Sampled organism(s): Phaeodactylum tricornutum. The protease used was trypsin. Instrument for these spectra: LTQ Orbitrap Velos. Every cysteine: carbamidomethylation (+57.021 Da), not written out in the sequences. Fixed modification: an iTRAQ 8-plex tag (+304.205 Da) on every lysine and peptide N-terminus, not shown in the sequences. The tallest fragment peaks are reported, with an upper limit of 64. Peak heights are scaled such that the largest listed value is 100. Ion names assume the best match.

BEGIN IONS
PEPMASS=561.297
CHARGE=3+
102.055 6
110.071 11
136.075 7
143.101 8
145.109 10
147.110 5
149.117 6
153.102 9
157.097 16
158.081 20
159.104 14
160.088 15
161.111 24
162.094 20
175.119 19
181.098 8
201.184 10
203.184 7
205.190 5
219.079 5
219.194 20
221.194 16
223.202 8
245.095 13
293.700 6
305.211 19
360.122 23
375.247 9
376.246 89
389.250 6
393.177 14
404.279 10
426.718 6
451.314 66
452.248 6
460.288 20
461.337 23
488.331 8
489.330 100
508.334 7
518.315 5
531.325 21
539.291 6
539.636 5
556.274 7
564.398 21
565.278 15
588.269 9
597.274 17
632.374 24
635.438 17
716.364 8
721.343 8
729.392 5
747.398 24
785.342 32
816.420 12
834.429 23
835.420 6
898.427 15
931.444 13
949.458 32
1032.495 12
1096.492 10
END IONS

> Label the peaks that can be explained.
175.119 → y1
245.095 → internal-PM(+15.99)
305.211 → intact tag
360.122 → internal-PM(+15.99)D
376.246 → b1
389.250 → y3
460.288 → y4
461.337 → a2
489.330 → b2
531.325 → y5
565.278 → y11-CH4SO++
588.269 → y11-H2O++
597.274 → y11++
632.374 → y6
729.392 → y7-H2O
747.398 → y7
816.420 → y8-H2O
834.429 → y8
931.444 → y9-H2O
949.458 → y9
1032.495 → b7-H2O
1096.492 → y10

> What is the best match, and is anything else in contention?
ALPM(+15.99)DSDTAATLR (prob. 99%)

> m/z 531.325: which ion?
The m/z 531.325 peak is y5, meaning the last 5 residues (AATLR), charge 1+.

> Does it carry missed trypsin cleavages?
It has none.

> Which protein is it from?
AMP-dependent synthetase/ligase domain-containing protein (PTTT1_LOCUS19105, A0A8J9S5J4), residues 260 to 272.